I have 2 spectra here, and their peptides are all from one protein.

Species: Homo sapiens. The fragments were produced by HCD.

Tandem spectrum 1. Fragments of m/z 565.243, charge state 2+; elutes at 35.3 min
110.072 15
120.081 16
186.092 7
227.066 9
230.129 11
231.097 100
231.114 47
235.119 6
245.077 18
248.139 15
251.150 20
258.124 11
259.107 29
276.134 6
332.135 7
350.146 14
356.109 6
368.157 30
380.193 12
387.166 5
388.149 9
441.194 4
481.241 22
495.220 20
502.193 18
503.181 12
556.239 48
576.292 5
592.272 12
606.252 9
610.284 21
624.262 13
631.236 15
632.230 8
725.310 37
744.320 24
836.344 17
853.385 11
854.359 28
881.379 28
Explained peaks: 231.097 (y2 +PD); 368.157 (y3 +H); 481.241 (y4 +L); 610.284 (y5 +E); 725.310 (y6 +D); 854.359 (y7 +E); 276.134 (b2 +QF); 350.146 (y3-H2O); 592.272 (y5-H2O); 836.344 (y7-H2O); 258.124 (b2-H2O); 259.107 (b2-NH3); 387.166 (b3-H2O); 388.149 (b3-NH3); 502.193 (b4-H2O); 503.181 (b4-NH3); 631.236 (b5-H2O); 744.320 (b6-H2O); 881.379 (b7-H2O); 441.194 (b7-H2O(2+)); 248.139 (a2); 556.239 (precursor-H2O(2+)); 227.066 (ED-H2O internal); 235.119 (HP internal); 245.077 (ED internal); 251.150 (LH internal); 380.193 (ELH internal); 495.220 (DELH internal); 110.072 (immonium H); 120.081 (immonium F)
Rank 1: QFEDELHPD
Estimated confidence: 0.99
Close rivals: nothing close

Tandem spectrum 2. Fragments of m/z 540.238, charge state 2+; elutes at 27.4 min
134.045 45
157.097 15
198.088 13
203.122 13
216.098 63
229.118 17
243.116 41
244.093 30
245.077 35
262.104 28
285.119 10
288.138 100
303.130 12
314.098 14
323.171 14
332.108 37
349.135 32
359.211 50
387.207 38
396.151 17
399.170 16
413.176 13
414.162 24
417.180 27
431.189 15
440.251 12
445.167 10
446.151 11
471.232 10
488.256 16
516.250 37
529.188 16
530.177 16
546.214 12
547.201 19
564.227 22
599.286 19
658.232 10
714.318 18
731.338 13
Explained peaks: 134.045 (y1 +D); 262.104 (y2 +Q); 349.135 (y3 +S); 564.227 (y5 +TN); 157.097 (b2 +VG); 288.138 (b3 +M); 387.207 (b4 +V); 516.250 (b5 +E); 731.338 (b7 +TN); 244.093 (y2-H2O); 245.077 (y2-NH3); 332.108 (y3-NH3); 445.167 (y4-H2O); 446.151 (y4-NH3); 546.214 (y5-H2O); 547.201 (y5-NH3); 599.286 (b6-H2O); 714.318 (b7-NH3); 359.211 (a4); 488.256 (a5); 198.088 (TN-H2O internal); 216.098 (TN internal); 229.118 (VE internal); 285.119 (TNS-H2O internal); 303.130 (TNS internal); 417.180 (GMVE internal); 431.189 (TNSQ internal)
Rank 1: VGMVETNSQD
Estimated confidence: 0.99
Close rivals: nothing close

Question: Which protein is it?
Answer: Peptidyl-prolyl cis-trans isomerase-like 1 (PPIL1, Q9Y3C6).

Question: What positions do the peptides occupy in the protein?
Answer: QFEDELHPD (81-89), VGMVETNSQD (142-151).

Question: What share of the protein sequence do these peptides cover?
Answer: The sequence coverage is 19 of 166 residues, equal to 11%.